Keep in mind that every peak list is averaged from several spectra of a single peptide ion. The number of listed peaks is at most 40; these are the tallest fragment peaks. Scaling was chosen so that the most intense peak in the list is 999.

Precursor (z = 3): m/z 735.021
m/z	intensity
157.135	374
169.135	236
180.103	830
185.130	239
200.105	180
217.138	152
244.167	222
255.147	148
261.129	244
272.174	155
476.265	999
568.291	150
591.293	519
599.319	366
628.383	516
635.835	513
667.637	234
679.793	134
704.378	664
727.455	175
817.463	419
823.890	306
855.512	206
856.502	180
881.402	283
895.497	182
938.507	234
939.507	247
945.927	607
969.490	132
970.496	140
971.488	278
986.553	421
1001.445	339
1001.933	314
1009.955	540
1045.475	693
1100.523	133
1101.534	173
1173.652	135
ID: IAQEDC(hexnac)RYGFLLDGFPR
Est. probability: 0.99
Modified residues: an N-acetylhexosamine on C6
Chemical formula: C98H147N25O31S
Residues the ladder does not order: I1-A2, Q3-F10, G14-F15, P16-R17
Peak labels:
157.135	374	a2
169.135	236	?
180.103	830	?
185.130	239	b2
200.105	180	int AQ
217.138	152	?
244.167	222	?
255.147	148	y2-NH3
261.129	244	?
272.174	155	y2
476.265	999	y4
568.291	150	?
591.293	519	y5
599.319	366	?
628.383	516	?
635.835	513	?
667.637	234	?
679.793	134	?
704.378	664	y6
727.455	175	?
817.463	419	y7
823.890	306	?
855.512	206	?
856.502	180	?
881.402	283	?
895.497	182	?
938.507	234	?
939.507	247	?
945.927	607	?
969.490	132	?
970.496	140	?
971.488	278	?
986.553	421	?
1001.445	339	b7-H2O
1001.933	314	?
1009.955	540	?
1045.475	693	?
1100.523	133	?
1101.534	173	?
1173.652	135	?

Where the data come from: Sample from Escherichia coli. Fragmentation technique: HCD.